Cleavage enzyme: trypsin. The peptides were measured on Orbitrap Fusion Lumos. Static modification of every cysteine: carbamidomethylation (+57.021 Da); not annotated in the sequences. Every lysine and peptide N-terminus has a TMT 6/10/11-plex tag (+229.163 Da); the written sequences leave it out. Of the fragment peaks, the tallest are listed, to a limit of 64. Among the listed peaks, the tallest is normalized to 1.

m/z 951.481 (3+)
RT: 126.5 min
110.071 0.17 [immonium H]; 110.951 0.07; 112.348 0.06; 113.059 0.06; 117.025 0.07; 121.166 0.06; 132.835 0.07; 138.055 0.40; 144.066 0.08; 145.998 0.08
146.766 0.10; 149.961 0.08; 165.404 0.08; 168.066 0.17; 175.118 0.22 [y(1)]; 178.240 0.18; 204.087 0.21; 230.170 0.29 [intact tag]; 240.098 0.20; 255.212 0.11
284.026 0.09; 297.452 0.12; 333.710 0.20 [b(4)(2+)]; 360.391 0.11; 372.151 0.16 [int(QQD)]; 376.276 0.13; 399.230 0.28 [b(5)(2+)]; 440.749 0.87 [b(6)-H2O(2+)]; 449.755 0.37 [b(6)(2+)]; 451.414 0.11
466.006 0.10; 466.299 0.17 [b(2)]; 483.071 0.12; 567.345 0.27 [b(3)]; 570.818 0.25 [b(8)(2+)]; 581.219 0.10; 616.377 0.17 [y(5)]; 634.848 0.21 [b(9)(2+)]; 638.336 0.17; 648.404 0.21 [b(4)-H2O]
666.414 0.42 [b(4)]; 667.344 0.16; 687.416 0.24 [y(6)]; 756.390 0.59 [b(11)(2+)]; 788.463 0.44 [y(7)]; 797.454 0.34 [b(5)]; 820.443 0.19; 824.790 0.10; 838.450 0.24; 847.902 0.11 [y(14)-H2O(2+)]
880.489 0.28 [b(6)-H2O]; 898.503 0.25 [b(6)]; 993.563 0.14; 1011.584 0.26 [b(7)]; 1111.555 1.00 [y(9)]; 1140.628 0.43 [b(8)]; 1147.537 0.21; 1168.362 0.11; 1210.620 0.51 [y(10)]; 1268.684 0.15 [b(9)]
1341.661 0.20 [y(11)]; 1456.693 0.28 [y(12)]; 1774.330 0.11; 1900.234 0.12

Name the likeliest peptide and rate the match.
VHTVMTLEQQDMVCYTAQTLVR
Certainty: very high, 99%
Competing matches: none in contention